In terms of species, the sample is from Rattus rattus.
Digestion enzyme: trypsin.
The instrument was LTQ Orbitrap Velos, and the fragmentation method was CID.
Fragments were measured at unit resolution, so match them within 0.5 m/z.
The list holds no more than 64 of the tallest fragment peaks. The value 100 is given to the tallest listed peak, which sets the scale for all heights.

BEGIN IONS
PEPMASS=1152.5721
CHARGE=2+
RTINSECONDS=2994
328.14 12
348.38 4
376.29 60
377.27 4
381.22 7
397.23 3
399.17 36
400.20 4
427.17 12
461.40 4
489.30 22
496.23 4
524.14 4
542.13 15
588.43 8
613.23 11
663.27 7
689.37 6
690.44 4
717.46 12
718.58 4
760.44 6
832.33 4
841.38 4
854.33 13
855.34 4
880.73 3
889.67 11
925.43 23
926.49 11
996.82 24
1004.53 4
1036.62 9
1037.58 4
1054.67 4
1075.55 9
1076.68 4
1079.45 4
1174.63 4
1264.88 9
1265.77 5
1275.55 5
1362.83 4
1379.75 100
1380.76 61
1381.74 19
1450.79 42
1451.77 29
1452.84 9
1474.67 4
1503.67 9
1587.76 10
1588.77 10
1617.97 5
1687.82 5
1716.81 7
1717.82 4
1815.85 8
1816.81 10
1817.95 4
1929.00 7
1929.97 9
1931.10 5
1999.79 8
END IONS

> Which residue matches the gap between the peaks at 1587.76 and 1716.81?
Observed 129.05, residue mass 129.04, matched to glutamate (E).

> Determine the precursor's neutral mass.
2303.130 Da; that is (m/z − 1.00728) times 2.

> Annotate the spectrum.
854.33 -> y7; 925.43 -> y8 +A; 1587.76 -> y13; 1716.81 -> y14 +E; 1815.85 -> y15 +V; 1929.00 -> y16 +I; 376.29 -> b1 +(itraq8)-A; 489.30 -> b2 +I; 588.43 -> b3 +V; 717.46 -> b4 +E; 1036.62 -> b6 +YR; 1264.88 -> b8 +DL; 1379.75 -> b9 +D; 1450.79 -> b10 +A; 889.67 -> b13(2+) +PDD; 996.82 -> b15(2+) +VD; 1362.83 -> b9-NH3; 348.38 -> a1; 461.40 -> a2; 689.37 -> a4; 377.27 -> b1 iso1; 718.58 -> b4 iso1; 855.34 -> y7 iso1; 926.49 -> y8 iso1; 1037.58 -> b6 iso1; 1265.77 -> b8 iso1; 1380.76 -> b9 iso1; 1451.77 -> b10 iso1; 1588.77 -> y13 iso1; 1717.82 -> y14 iso1; 1816.81 -> y15 iso1; 1929.97 -> y16 iso1

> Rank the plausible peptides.
1. (itraq8)-AIVEYRDLDAPDDVDFF, probability 0.99

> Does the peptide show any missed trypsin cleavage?
1 left uncut: after R6.

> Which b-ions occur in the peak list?
b1, b2, b3, b4, b6, b8, b9, b10, b13 and b15.

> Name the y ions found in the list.
y7, y8, y13, y14, y15 and y16.